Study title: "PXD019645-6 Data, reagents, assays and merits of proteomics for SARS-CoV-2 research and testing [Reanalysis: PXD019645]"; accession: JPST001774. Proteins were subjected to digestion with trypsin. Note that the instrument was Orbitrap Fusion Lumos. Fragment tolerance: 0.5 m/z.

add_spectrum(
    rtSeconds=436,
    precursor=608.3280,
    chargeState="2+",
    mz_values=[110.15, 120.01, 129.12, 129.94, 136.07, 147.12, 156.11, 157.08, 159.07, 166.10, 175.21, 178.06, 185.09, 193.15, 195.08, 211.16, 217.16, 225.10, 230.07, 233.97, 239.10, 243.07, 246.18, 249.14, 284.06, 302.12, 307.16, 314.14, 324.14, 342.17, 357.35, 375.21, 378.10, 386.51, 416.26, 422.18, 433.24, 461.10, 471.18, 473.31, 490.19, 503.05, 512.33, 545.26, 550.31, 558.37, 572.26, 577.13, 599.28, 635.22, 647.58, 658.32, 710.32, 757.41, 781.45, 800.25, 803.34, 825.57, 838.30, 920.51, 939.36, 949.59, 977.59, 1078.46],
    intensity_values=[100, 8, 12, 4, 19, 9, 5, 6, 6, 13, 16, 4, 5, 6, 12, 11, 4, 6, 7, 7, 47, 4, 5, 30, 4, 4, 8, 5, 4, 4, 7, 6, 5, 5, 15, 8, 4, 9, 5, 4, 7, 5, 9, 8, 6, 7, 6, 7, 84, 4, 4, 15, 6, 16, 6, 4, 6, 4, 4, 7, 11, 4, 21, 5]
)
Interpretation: HTGYVIELQR (prob. 99%)
Mods: none
Calculated mass: 1214.6408 Da
Bond coverage: 7 of 9
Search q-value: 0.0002
Marked peaks:
Imm-Y	136.07
y1-H2O	157.08
y1	175.21
a2	211.16
b2	239.10
y3	416.26
y7++	461.10
b9-H2O++	512.33
y4	545.26
b5	558.37
precursor-H2O++	599.28
y5	658.32
y6	757.41
b7	800.25
y7	920.51
y8	977.59